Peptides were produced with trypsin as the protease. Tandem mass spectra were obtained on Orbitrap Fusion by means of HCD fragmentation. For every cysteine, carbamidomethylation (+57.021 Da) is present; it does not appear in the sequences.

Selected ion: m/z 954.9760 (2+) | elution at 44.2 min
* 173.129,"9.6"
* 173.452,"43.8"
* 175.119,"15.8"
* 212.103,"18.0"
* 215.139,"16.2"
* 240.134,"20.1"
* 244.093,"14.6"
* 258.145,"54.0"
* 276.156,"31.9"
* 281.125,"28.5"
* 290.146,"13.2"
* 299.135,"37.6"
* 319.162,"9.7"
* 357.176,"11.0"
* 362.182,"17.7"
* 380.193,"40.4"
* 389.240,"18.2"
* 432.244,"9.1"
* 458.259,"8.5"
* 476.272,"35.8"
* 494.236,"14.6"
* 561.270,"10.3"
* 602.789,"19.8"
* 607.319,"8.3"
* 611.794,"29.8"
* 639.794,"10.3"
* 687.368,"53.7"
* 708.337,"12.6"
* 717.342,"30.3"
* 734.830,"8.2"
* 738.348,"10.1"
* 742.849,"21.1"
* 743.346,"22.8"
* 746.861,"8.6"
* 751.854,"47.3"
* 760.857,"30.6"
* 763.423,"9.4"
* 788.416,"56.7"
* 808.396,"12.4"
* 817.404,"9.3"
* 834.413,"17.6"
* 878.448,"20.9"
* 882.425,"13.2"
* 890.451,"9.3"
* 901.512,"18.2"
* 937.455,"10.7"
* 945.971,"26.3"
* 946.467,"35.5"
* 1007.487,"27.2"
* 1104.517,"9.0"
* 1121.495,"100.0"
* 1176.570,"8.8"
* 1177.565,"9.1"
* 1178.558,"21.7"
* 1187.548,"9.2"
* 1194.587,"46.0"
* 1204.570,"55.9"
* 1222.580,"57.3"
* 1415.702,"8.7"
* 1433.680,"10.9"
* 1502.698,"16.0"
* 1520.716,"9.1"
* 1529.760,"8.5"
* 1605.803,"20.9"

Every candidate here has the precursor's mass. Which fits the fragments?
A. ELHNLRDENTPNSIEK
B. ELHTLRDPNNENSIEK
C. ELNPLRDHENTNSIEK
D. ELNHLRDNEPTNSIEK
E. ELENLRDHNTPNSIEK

(A)
A count of matched b and y ions gives 22 for A, 11 for B, 10 for C, 17 for D and 15 for E.

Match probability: 99%
Assignments: 276.16 y2, 389.24 y3, 476.27 y4, 687.37 y6, 788.42 y7, 1415.70 y12, 1529.76 y13, 890.45 y15(2+), 380.19 b3, 494.24 b4, 607.32 b5, 763.42 b6, 878.45 b7, 1007.49 b8, 561.27 b9(2+), 1222.58 b10, 611.79 b10(2+), 1433.68 b12, 717.34 b12(2+), 1520.72 b13, 760.86 b13(2+), 817.40 b14(2+), 258.15 y2-18, 458.26 y4-18, 362.18 b3-18, 1104.52 b9-17, 1204.57 b10-18, 602.79 b10-18(2+), 708.34 b12-18(2+), 1502.70 b13-18, 751.85 b13-18(2+), 808.40 b14-18(2+), 215.14 a2, 1194.59 a10, 945.97 precursor-18(2+), 946.47 precursor-17(2+), 212.10 PN internal, 244.09 EN internal, 281.13 PNS-18 internal, 299.14 PNS internal